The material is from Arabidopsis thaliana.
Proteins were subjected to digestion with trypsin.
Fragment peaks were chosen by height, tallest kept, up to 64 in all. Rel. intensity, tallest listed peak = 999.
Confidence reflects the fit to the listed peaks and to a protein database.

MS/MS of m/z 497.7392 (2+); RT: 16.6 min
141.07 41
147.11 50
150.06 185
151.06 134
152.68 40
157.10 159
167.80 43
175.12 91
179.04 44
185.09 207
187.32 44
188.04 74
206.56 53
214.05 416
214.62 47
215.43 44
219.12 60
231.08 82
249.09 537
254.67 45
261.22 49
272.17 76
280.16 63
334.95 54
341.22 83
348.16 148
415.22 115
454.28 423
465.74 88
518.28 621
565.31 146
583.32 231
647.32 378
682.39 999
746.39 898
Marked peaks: 175.12 -> y1 +R, 518.28 -> y4 +PVM(ox), 647.32 -> y5 +E, 746.39 -> y6 +V, 249.09 -> b2 +TM(ox), 348.16 -> b3 +V, 454.28 -> y4-64, 583.32 -> y5-64, 682.39 -> y6-64, 185.09 -> b2-64, 231.08 -> b2-18, 465.74 -> p-64^2
First choice: TM(ox)VEPVM(ox)R
Est. probability: 98%
Other candidates: none
Bond coverage: 4 of 7